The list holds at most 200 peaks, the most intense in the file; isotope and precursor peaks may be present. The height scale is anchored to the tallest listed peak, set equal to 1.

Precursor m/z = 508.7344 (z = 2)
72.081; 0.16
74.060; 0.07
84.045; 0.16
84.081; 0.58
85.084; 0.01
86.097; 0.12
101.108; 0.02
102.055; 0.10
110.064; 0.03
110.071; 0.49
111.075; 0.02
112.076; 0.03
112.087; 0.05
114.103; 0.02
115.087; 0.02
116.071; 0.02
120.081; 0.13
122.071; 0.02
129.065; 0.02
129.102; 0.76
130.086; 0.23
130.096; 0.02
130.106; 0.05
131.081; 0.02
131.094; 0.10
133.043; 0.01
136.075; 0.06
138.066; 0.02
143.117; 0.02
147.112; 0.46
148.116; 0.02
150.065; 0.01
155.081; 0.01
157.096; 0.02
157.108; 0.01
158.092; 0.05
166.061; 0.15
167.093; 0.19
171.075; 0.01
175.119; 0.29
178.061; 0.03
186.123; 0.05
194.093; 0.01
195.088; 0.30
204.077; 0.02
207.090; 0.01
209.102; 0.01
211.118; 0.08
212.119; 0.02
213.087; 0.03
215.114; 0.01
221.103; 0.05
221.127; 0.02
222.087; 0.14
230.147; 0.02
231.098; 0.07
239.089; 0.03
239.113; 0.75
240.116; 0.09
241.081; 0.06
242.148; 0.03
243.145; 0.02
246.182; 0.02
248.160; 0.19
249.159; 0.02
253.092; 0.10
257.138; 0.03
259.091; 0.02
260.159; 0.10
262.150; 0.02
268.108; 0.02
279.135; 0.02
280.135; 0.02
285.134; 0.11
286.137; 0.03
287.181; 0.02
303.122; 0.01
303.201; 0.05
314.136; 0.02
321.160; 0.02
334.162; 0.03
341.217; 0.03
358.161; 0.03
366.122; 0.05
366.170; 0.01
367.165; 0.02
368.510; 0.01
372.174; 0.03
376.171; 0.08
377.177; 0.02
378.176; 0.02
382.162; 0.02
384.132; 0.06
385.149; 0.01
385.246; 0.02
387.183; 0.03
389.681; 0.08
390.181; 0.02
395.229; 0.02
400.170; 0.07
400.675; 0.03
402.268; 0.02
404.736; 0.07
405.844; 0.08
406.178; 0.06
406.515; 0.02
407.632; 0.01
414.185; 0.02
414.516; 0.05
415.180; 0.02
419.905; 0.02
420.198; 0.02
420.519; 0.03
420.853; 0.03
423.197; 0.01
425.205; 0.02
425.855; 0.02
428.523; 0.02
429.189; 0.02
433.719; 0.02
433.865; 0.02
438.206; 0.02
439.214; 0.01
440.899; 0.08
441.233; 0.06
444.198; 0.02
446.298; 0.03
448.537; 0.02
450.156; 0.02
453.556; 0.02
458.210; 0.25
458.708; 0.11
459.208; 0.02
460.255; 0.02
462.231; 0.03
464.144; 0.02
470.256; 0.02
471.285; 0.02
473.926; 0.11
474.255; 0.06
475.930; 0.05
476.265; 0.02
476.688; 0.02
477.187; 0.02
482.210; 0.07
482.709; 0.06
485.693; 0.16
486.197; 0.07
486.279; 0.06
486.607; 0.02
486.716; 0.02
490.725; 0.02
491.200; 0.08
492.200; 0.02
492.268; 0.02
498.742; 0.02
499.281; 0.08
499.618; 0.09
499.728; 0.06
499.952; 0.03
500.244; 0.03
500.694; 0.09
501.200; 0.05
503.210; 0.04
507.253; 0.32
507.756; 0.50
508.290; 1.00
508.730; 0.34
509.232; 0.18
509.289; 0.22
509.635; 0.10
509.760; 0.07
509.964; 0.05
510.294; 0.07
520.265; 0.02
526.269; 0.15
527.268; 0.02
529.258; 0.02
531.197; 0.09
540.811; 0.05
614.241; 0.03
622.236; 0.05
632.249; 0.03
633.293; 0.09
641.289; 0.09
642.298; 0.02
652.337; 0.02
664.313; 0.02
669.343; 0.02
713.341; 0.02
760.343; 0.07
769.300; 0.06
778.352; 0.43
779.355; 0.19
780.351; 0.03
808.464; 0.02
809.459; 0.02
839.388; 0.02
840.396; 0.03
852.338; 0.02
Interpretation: THHDMFTK, 0.99
Molecular formula: C44H65N13O13S | Calculated monoisotopic mass: 1015.4546 Da | Mass error: -0.3 ppm | Matched intensity: 44% | Backbone bonds with an ion: 7 of 7 | From protein: Hypoxia-inducible factor 1-alpha (HIF1A, Q16665) | Precursor neutral mass: 1015.454 Da | Order taken from the database: none
Annotated peaks: 129.102 is y1-H2O | 239.113 is b2 | 84.081 is imm(K-NH3) | 110.071 is imm(H) | 147.112 is y1 | 778.352 is y6 | 508.730 is parent²⁺ | 458.210 is y7²⁺ | 130.086 is y1-NH3 | 779.355 is y6 iso1 | 248.160 is y2 | 509.232 is parent²⁺ iso1 | 526.269 is y4 | 120.081 is imm(F) | 458.708 is y7²⁺ iso1 | 641.289 is y5 | 531.197 is internal HDMF | 240.116 is b2 iso1 | 376.171 is b3 | 211.118 is a2 | 389.681 is y6²⁺ | 491.200 is b4 | 74.060 is a1 | 760.343 is y6-H2O | 384.132 is internal HDM | 499.728 is parent-H2O²⁺ | 769.300 is b6 | 622.236 is b5 | 221.103 is b2-H2O | 130.106 is y1-H2O iso1 | 358.161 is b3-H2O | 148.116 is y1 iso1 | 390.181 is y6²⁺ iso1 | 852.338 is b7-H2O | 101.108 is imm(K) | 459.208 is y7²⁺ iso2 | 492.200 is b4 iso1 | 395.229 is y3 | 642.298 is y5 iso1 | 111.075 is imm(H) iso1 | 377.177 is b3 iso1 | 212.119 is a2 iso1 | 527.268 is y4 iso1 | 230.147 is y2-H2O | 85.084 is imm(K-NH3) iso1

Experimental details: The sample material stems from Homo sapiens. The sample: strain: K562; treatment: none (nuclear proteome); extract: nuclear extract, FASP digest; method: label-free, SAX fractionation; fraction: SAX pH 11. The protease used was trypsin. Acquired with HCD fragmentation.